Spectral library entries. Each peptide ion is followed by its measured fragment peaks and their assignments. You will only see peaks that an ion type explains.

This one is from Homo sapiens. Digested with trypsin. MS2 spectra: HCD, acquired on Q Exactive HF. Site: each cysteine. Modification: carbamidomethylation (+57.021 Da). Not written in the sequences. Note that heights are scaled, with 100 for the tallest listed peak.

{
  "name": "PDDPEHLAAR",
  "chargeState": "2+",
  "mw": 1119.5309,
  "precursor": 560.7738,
  "mass_to_charge": [793.434,567.335,454.730,430.280,397.221,328.114,213.087,195.076,185.092,175.119,158.092,112.087,110.071,102.055,86.097,84.045],
  "relInt": [34,15,11,10,15,21,12,22,18,83,13,10,92,45,60,100],
  "ann": ["y7","y5","y8++","y4","y7++","b3","b2","b2-H2O","a2","y1","y1-NH3","imm R-NH3","imm H","imm E","imm L/I","imm E-H2O"]
}
Reliability: 98%

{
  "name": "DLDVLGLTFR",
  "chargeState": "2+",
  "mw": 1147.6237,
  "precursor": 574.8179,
  "mass_to_charge": [920.516,805.486,706.428,593.339,443.213,423.234,344.145,229.118,201.123,175.119,120.081,88.039,86.097],
  "relInt": [17,14,26,32,6,5,33,19,34,9,33,4,100],
  "ann": ["y8","y7","y6","y5","b4","y3","b3","b2","a2","y1","imm F","a1","imm L/I"]
}
Reliability: 98%